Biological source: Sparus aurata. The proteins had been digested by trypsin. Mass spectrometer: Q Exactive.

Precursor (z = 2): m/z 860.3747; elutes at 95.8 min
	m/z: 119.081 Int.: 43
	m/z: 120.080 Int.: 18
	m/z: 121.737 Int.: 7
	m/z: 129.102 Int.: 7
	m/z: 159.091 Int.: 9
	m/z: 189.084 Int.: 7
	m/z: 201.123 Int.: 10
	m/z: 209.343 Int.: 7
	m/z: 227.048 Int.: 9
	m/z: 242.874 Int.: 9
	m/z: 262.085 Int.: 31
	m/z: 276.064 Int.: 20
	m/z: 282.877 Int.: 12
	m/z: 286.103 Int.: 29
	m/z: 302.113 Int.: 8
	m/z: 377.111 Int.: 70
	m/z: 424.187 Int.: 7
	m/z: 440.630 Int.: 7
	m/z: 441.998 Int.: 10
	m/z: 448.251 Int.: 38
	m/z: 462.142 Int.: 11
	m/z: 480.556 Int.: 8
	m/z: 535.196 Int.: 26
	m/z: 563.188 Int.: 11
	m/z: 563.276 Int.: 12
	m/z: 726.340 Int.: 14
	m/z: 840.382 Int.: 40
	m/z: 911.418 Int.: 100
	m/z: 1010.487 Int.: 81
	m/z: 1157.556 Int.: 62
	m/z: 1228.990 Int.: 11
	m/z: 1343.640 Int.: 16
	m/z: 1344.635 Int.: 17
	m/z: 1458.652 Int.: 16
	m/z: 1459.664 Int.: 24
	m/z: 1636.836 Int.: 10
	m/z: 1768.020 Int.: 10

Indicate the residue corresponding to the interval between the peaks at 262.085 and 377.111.
The residue matching the gap of 115.026 is aspartate (D), residue mass 115.027.

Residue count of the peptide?
Peptide length = 14 residues.

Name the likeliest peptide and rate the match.
TC(cam)DWFVANYDTART
Posterior probability: 99%
Not ruled out: none found

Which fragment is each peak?
448.25 is y4, 563.28 is y5, 726.34 is y6, 840.38 is y7, 911.42 is y8, 1010.49 is y9, 1157.56 is y10, 1343.64 is y11, 1458.65 is y12, 262.09 is b2, 377.11 is b3, 563.19 is b4, 535.20 is a4, 276.06 is C(cam)D internal, 302.11 is DW internal, 462.14 is C(cam)DW internal, 120.08 is F immonium, 159.09 is W immonium, 1344.64 is y11 isotope, 1459.66 is y12 isotope

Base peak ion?
mz=911.418; ion=y8; description=the last 8 residues (ANYDTART), charge 1+